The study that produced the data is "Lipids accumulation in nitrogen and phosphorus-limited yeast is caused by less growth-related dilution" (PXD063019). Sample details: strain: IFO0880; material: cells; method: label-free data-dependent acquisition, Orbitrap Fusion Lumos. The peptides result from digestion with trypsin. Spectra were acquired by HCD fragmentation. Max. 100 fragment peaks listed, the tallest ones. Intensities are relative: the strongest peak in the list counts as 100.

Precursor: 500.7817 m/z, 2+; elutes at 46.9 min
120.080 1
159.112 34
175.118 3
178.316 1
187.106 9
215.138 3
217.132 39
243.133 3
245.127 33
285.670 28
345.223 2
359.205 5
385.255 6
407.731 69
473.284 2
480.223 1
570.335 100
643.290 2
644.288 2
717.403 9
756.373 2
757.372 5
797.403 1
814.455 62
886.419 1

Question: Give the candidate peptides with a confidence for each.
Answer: SVPFPQAVR, 99%

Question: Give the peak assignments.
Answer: 120.080 is imm. F; 159.112 is a2; 175.118 is y1; 187.106 is b2; 217.132 is internal PF-CO; 245.127 is internal PF; 285.670 is y5++; 345.223 is y3; 359.205 is y6++; 407.731 is y7++; 473.284 is y4; 570.335 is y5; 717.403 is y6; 814.455 is y7

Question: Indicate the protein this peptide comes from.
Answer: KRR1 small subunit processome component (FGENESH: predicted gene_1.542, A0A0K3CC05, Rhodotorula toruloides), residues 143 to 151 (other genes whose proteins hold it: 1).

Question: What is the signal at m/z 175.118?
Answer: m/z 175.118 corresponds to y1, i.e. the last residue (R), charge 1+.

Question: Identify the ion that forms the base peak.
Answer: m/z 570.335, ion y5, the last 5 residues (PQAVR), charge 1+.